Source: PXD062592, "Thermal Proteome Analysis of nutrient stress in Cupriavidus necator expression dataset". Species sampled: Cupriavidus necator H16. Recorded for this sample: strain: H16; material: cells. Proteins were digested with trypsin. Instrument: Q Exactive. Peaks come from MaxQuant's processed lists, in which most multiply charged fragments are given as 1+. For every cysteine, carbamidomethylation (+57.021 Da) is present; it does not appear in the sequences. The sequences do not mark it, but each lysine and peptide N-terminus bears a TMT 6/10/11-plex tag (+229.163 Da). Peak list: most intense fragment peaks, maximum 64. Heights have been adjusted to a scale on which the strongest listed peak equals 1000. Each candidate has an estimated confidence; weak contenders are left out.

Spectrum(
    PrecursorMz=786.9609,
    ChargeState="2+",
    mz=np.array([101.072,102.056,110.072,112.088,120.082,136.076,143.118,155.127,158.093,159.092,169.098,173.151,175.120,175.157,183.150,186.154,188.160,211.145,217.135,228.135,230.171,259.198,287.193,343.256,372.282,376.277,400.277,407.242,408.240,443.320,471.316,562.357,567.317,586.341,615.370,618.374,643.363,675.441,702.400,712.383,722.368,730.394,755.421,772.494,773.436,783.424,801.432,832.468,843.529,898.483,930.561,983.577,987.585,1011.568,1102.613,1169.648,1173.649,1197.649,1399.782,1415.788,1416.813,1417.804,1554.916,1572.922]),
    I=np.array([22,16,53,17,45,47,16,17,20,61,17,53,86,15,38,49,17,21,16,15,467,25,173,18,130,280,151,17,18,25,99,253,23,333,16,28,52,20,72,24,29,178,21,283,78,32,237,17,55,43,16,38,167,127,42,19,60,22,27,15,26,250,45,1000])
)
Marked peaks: 159.09 immonium W, 169.10 internal AP, 183.15 internal PI-CO, 211.15 internal PI, 230.17 whole tag, 259.20 a1, 287.19 b1, 372.28 a2, 376.28 y1, 400.28 b2, 443.32 a3, 471.32 b3, 562.36 y2, 586.34 b4, 615.37 a5, 643.36 b5, 675.44 y3, 702.40 a6, 712.38 b6-H2O, 730.39 b6, 772.49 y4, 773.44 a7, 783.42 b7-H2O, 801.43 b7, 843.53 y5, 898.48 b8, 930.56 y6, 983.58 a9, 987.59 y7, 1011.57 b9, 1102.61 y8, 1169.65 a10, 1173.65 y9, 1197.65 b10, 1572.92 precursor
Plausible peptides:
1. GIADGSAPIWK 99%
Molecular formula: C67[13C]8H119N15[15N]2O19; Theoretical neutral mass: 1571.9077 Da; Mass error: -0.3 ppm; Explained intensity: 82%; Backbone bonds with an ion: 10 of 10; Protein's organism: Cupriavidus necator